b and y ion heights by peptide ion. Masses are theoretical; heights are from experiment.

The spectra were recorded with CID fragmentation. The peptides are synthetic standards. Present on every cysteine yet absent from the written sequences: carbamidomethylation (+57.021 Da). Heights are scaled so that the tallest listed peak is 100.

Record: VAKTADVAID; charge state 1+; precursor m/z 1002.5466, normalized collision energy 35
(903.48,3%) "y9"
(869.51,100%) "b9"
(832.44,6%) "y8"
(756.43,32%) "b8"
(704.35,2%) "y7"
(685.39,36%) "b7"
(586.32,19%) "b6"
(471.29,3%) "b5"

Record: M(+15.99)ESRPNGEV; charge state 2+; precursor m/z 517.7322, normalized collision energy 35
(917.38,5%) "b8"
(887.42,1%) "y8"
(788.34,7%) "b7"
(758.38,8%) "y7"
(731.31,2%) "b6"
(671.35,3%) "y6"
(459.19,100%) "b8 2+"
(444.21,2%) "y8 2+"
(418.19,3%) "y4"
(366.16,1%) "b6 2+"
(364.12,2%) "b3"
(304.15,2%) "y3"
(277.09,4%) "b2"
(247.13,3%) "y2"

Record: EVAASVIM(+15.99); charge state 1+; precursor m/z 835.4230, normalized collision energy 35
(670.38,95%) "b7"
(607.31,55%) "y6"
(557.29,100%) "b6"
(536.27,38%) "y5"
(465.24,39%) "y4"
(458.22,12%) "b5"
(378.21,17%) "y3"
(371.19,14%) "b4"
(300.16,5%) "b3"
(279.14,32%) "y2"

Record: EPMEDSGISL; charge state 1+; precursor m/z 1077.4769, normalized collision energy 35
(948.43,1%) "y9"
(946.38,25%) "b9"
(859.35,100%) "b8"
(851.38,3%) "y8"
(746.27,10%) "b7"
(720.34,6%) "y7"
(689.24,6%) "b6"
(602.21,5%) "b5"
(591.30,2%) "y6"
(487.19,2%) "b4"
(476.27,2%) "y5"
(358.14,12%) "b3"

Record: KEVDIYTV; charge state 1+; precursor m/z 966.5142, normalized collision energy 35
(849.44,75%) "b7"
(838.42,2%) "y7"
(748.39,100%) "b6"
(709.38,2%) "y6"
(585.32,68%) "b5"
(472.24,26%) "b4"
(357.21,11%) "b3"

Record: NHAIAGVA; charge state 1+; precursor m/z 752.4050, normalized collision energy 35
(663.36,100%) "b7"
(564.29,11%) "b6"
(507.27,16%) "b5"
(501.30,2%) "y6"
(436.23,13%) "b4"
(323.15,11%) "b3"
(252.11,3%) "b2"

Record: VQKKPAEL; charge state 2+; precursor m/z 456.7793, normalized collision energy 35
(813.48,4%) "y7"
(781.46,6%) "b7"
(685.42,100%) "y6"
(652.41,7%) "b6"
(581.38,1%) "b5"
(557.33,27%) "y5"
(484.32,3%) "b4"
(429.23,21%) "y4"
(407.25,34%) "y7 2+"
(391.23,26%) "b7 2+"
(356.23,4%) "b3"
(343.22,4%) "y6 2+"
(332.18,2%) "y3"
(261.14,3%) "y2"
(242.67,6%) "b4 2+"
(228.13,37%) "b2"

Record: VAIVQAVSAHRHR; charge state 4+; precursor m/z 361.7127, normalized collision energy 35
(582.36,20%) "b6"
(580.82,11%) "y10 2+"
(531.29,20%) "y9 2+"
(511.32,12%) "b5"
(468.28,30%) "y3"
(467.26,62%) "y8 2+"
(448.93,50%) "y12 3+"
(431.74,55%) "y7 2+"
(425.25,90%) "y11 3+"
(423.91,5%) "b12 3+"
(387.55,15%) "y10 3+"
(383.27,17%) "b4"
(382.21,100%) "y6 2+"
(354.53,3%) "y9 3+"
(338.69,3%) "y5 2+"
(312.18,6%) "y2"
(303.17,1%) "y4 2+"
(288.16,16%) "y7 3+"
(284.20,8%) "b3"
(255.14,4%) "y6 3+"
(175.12,4%) "y1"
(171.11,12%) "b2"
(156.76,2%) "y3 3+"

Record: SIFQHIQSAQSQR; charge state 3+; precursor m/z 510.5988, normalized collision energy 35
(726.39,2%) "b6"
(676.34,8%) "y6"
(665.34,100%) "y11 2+"
(591.80,5%) "y10 2+"
(589.31,2%) "y5"
(570.79,2%) "b10 2+"
(527.77,8%) "y9 2+"
(518.27,8%) "y4"
(471.25,2%) "b8 2+"
(427.73,5%) "b7 2+"
(402.70,3%) "y7 2+"
(390.21,5%) "y3"
(201.12,14%) "b2"

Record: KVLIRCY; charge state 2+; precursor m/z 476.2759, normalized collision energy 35
(823.45,57%) "y6"
(724.38,100%) "y5"
(611.30,23%) "y4"
(610.44,3%) "b5"
(498.21,11%) "y3"
(454.34,10%) "b4"
(412.23,4%) "y6 2+"
(385.74,4%) "b6 2+"
(342.11,3%) "y2"
(341.25,6%) "b3"
(305.72,2%) "b5 2+"
(228.17,7%) "b2"

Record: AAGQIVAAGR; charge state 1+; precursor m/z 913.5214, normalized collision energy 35
(842.48,33%) "y9"
(771.45,100%) "y8"
(739.41,31%) "b9"
(714.43,35%) "y7"
(682.39,63%) "b8"
(611.35,71%) "b7"
(586.37,38%) "y6"
(540.31,77%) "b6"
(473.28,42%) "y5"
(441.25,62%) "b5"
(374.21,35%) "y4"
(328.16,25%) "b4"
(303.18,21%) "y3"